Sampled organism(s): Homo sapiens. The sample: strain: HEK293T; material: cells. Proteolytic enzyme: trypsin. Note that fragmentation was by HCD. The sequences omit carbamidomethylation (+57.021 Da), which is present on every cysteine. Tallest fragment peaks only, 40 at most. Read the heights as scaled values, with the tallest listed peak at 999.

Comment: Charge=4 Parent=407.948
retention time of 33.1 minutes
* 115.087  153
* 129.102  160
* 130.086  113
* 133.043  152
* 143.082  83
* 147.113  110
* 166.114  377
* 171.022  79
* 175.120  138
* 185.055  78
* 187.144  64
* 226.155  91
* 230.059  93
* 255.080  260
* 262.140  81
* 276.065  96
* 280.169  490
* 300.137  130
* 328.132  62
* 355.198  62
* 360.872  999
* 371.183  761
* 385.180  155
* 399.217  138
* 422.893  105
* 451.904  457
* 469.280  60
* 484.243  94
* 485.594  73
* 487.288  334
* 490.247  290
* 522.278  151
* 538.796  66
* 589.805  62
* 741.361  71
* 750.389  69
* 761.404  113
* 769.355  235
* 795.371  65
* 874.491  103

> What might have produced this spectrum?
#1 CDSADLRHDIDRR, very strong

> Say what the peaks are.
  133.043 a1
  166.114 y2 2+
  175.120 y1
  276.065 b2
  280.169 y4 2+
  360.872 y8 3+
  399.217 y9 3+
  422.893 y10 3+
  451.904 y11 3+
  490.247 y12 3+
  522.278 int DLRH
  589.805 y9-NH3 2+

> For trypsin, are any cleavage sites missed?
2, C-terminal to R7 and R12.

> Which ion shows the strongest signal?
That peak, m/z 360.872, is y8 3+: the last 8 residues (LRHDIDRR), charge 3+.